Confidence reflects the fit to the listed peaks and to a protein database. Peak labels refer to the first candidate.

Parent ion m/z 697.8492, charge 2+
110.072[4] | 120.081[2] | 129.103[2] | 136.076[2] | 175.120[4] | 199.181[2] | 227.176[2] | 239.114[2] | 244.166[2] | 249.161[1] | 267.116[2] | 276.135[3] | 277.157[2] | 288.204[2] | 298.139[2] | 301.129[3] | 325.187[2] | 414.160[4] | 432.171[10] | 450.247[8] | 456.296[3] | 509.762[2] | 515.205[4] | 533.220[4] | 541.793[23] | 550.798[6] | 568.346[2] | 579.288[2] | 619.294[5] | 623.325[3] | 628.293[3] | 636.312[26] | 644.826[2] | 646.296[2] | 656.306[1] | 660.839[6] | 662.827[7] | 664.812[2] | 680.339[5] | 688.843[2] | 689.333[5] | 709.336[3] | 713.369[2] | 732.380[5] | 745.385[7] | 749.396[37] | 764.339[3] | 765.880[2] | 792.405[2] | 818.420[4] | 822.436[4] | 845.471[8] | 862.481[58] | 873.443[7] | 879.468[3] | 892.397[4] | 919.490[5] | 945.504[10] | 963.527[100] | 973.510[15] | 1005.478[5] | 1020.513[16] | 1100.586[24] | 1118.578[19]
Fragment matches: {"imm(H)": 110.072, "imm(F)": 120.081, "imm(Y)": 136.076, "y1": 175.120, "internal LL-CO": 199.181, "internal LL": 227.176, "internal HT": 239.114, "a2": 267.116, "internal AGF": 276.135, "internal YH": 301.129, "b3-H2O": 414.160, "b3": 432.171, "y4": 450.247, "b4-H2O": 515.205, "b4": 533.220, "y10-H2O 2+": 541.793, "y10 2+": 550.798, "y5": 579.288, "y11-H2O 2+": 623.325, "b5-H2O": 628.293, "y6": 636.312, "p-H2O 2+": 688.843, "p-NH3 2+": 689.333, "y7": 749.396, "y8": 862.481, "y9": 963.527, "y10": 1100.586}
Putative IDs:
- MYHTLLGEAGFR (99%)
Mods: none; Elemental formula: C63H95N17O17S; Precursor mass error: +1.9 ppm; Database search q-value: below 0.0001; Measured neutral mass: 1393.684 Da

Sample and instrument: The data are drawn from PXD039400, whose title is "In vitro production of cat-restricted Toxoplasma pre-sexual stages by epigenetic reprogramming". Species in the dataset: Homo sapiens and Toxoplasma gondii RH. Digestion: trypsin. Recorded on Q Exactive HF.